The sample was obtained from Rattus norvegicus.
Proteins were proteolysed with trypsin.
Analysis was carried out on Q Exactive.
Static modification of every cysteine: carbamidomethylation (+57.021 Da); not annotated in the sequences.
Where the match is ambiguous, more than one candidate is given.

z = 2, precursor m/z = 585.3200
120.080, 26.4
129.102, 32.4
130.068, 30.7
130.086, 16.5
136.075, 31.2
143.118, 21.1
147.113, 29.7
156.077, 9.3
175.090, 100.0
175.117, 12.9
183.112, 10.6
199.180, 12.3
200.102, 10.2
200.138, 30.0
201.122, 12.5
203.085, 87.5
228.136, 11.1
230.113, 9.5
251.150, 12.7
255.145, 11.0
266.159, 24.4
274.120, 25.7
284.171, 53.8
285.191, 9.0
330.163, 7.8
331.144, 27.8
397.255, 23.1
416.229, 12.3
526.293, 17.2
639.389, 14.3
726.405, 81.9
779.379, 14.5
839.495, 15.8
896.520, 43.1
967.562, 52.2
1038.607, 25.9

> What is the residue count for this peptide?
11 residues.

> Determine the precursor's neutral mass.
Computed: 1168.625 Da. Method: (m/z − 1.00728) × 2.

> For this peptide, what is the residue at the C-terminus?
Lysine [K].

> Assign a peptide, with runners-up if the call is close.
* MAAGISLELHK (99%)

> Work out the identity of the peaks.
147.113 (y1) | 284.171 (y2) | 397.255 (y3) | 526.293 (y4) | 639.389 (y5) | 726.405 (y6) | 839.495 (y7) | 896.520 (y8) | 967.562 (y9) | 1038.607 (y10) | 203.085 (b2) | 274.120 (b3) | 331.144 (b4) | 129.102 (y1-H2O) | 130.086 (y1-NH3) | 266.159 (y2-H2O) | 175.090 (a2) | 183.112 (int. IS-H2O) | 200.102 (int. AAG) | 201.122 (int. IS) | 251.150 (int. LH) | 330.163 (int. SLE)

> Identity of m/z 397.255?
m/z 397.255 is due to y3, that is, the last 3 residues (LHK), charge 1+.

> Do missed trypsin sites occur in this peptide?
No missed cleavages.